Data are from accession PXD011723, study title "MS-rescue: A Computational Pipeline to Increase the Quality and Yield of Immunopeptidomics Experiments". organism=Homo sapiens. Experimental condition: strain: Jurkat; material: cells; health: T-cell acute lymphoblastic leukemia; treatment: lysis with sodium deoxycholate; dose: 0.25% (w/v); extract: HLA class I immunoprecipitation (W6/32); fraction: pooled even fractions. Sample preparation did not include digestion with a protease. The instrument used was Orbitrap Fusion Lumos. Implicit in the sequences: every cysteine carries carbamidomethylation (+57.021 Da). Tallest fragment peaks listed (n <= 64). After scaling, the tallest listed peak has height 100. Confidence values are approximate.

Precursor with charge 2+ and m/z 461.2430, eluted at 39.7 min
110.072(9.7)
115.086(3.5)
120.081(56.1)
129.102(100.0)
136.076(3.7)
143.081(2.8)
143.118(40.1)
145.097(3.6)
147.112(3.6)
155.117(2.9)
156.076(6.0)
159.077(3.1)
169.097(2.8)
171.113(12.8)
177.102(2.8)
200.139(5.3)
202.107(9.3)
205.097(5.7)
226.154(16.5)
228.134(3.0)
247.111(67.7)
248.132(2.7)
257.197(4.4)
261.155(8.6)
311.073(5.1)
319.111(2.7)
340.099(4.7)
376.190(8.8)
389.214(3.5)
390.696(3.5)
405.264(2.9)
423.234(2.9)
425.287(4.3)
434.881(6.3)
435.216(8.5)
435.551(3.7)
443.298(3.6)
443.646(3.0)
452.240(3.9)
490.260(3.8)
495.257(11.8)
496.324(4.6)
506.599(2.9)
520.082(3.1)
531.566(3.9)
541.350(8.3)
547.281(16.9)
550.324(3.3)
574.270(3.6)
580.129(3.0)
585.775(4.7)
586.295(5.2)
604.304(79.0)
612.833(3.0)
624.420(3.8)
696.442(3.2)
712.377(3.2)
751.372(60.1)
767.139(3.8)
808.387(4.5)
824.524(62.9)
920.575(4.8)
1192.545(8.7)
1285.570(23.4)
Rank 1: GLFGGTQNK - 0.99
Modified residues: none | Elemental formula: C40H64N12O13 | Calculated monoisotopic mass: 920.4716 Da | Error: -0.1 ppm | Cleavages seen: 7 of 8 | Source protein: Nucleoporin p54 (NUP54, Q7Z3B4) | Protein positions: 51-59 | Taxon: Homo sapiens | Precursor neutral mass: 920.471 Da
What each peak is:
147.11  y1
261.16  y2
389.21  y3
490.26  y4
547.28  y5
604.30  y6
751.37  y7
376.19  y7(2+)
171.11  b2
129.10  y1-H2O
586.30  y6-H2O
143.12  a2
452.24  p-H2O(2+)
120.08  Imm-F